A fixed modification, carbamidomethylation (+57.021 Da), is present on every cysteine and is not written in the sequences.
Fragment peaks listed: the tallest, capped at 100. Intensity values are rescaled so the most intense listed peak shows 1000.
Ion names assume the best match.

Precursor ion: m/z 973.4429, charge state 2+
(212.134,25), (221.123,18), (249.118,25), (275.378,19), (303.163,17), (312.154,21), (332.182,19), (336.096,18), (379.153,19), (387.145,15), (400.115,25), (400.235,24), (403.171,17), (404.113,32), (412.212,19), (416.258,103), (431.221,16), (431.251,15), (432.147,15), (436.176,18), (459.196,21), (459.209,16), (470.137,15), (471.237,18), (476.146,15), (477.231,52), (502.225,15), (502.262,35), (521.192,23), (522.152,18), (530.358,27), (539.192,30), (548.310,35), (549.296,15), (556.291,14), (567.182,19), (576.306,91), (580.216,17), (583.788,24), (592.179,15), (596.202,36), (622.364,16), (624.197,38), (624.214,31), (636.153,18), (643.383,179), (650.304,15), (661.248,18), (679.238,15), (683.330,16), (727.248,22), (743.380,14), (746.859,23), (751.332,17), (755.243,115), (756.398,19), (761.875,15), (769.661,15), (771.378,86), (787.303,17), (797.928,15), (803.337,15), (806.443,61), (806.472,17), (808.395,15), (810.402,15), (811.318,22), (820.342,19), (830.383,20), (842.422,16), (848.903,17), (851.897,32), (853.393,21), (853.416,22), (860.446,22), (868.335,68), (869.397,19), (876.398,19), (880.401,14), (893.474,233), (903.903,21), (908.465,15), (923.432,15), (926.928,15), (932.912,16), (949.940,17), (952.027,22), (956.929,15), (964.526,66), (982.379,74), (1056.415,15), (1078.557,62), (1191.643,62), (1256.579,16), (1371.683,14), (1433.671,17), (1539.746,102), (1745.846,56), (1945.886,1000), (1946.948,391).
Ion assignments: 416.258 y3 | 436.176 internal NASY | 539.192 a5 | 567.182 b5 | 624.214 b6 | 643.383 y5 | 727.248 a7 | 755.243 b7 | 806.443 y6 | 851.897 y14^2 | 868.335 b8 | 893.474 y7 | 964.526 y8 | 982.379 b9 | 1078.557 y9 | 1191.643 y10 | 1539.746 y13 | 1945.886 precursor
Leading candidate: GDAYCGMLNASYNLQLR
Assignment confidence: 99%
PTMs: only the fixed ones | Elemental formula: C82H128N24O27S2 | Mass error: -5.6 ppm | Intensity explained: 52% | Bonds covered: 11 of 16 | Stretches of unproven order: G1-A3, N13-L14, Q15-R17

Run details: Digestion: trypsin.